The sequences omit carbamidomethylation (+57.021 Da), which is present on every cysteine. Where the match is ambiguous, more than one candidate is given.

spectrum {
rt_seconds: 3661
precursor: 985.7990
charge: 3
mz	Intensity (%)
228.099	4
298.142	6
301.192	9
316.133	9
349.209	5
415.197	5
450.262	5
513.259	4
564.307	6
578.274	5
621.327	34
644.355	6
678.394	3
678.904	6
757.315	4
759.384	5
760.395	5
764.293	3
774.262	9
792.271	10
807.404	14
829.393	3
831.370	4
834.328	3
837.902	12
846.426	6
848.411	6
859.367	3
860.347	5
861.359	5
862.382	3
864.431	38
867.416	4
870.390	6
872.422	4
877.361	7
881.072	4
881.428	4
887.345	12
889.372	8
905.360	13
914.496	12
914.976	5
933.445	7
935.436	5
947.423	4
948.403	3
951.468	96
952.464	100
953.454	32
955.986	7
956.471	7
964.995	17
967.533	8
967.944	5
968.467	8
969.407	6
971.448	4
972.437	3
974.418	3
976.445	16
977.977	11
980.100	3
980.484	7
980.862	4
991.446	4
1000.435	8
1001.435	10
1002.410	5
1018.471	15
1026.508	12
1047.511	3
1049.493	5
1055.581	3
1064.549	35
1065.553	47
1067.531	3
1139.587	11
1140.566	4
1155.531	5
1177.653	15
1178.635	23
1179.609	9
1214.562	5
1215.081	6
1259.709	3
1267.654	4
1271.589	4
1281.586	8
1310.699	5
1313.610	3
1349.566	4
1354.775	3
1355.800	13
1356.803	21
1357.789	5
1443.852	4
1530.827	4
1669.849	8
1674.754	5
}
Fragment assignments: b2 at 316.133, b3 at 415.197, y10²⁺ at 578.274, y7-NH3 at 829.393, y15²⁺ at 837.902, y7 at 846.426, b7 at 859.367, y18-H2O²⁺ at 971.448, prec-NH3³⁺ at 980.100, y9-NH3 at 1001.435, y9 at 1018.471, y10 at 1155.531, b11 at 1281.586, y15 at 1674.754
Peptide matches:
* WEVISDEHGIDPTGTYHGDSDLQLDR [tentative]

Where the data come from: This sample is of Homo sapiens origin. The protease here was trypsin. Instrument and fragmentation method: Q Exactive, HCD.